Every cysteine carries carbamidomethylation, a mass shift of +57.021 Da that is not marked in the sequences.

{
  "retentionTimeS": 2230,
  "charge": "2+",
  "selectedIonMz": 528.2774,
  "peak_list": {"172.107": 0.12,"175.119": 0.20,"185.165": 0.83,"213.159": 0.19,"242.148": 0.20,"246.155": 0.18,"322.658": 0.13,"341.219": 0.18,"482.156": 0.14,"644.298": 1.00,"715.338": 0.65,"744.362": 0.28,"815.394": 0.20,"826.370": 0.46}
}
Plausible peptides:
- VIQAPGDEAR | 99%
Modified residues: none | Calculated mass: 1054.5407 Da | Precursor mass error: -0.4 ppm | Bonds covered: 5 of 9 | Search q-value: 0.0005 | Protein: Probable aldehyde dehydrogenase (PA2378, Q9I1A1) | Residues: 107-116 | Order taken from the database: V1-I2, P5-E8
Assignments: y1 at 175.119, y2 at 246.155, y6 at 644.298, y6^2 at 322.658, y7 at 715.338, b2 at 213.159, b3 at 341.219, y8-NH3 at 826.370, a2 at 185.165, int IQ at 242.148

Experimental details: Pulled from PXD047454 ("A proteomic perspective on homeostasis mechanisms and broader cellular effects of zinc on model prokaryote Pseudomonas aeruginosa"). Derived from Pseudomonas aeruginosa PAO1. Proteolysis was carried out with trypsin. Measurements were performed with Q Exactive as the instrument.